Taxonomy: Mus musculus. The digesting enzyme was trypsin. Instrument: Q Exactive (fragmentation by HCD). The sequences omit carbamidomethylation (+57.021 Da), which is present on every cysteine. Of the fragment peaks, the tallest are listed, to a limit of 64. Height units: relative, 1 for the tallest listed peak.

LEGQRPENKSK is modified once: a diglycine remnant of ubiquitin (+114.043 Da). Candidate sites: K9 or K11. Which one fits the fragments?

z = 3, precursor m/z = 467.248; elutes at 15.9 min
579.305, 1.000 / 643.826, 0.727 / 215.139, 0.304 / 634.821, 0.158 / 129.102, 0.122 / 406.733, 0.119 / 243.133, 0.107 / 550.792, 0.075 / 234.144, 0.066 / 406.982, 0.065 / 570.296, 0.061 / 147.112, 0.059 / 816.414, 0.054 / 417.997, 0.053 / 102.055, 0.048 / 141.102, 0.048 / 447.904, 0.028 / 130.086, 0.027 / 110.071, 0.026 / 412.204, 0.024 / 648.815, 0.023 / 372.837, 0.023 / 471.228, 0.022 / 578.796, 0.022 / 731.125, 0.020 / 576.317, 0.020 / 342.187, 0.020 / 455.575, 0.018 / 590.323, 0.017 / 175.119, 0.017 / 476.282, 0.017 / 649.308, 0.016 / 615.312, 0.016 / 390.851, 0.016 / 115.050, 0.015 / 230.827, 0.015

The modification sits at K9, so the peptide is LEGQRPENK(gg)SK. A modification at K9 accounts for y1 at 147.112 and y2 at 234.144, whereas one at K11 does not.

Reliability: 0.99
Fragment annotation: 102.055 -> imm E | 129.102 -> y1-H2O | 130.086 -> y1-NH3 | 147.112 -> y1 | 215.139 -> a2 | 234.144 -> y2 | 243.133 -> b2 | 342.187 -> GQR internal | 471.228 -> EGQR internal | 476.282 -> y3 | 550.792 -> y8^2 | 570.296 -> y9-H2O^2 | 579.305 -> y9^2 | 590.323 -> y4 | 634.821 -> y10-H2O^2 | 643.826 -> y10^2 | 816.414 -> y6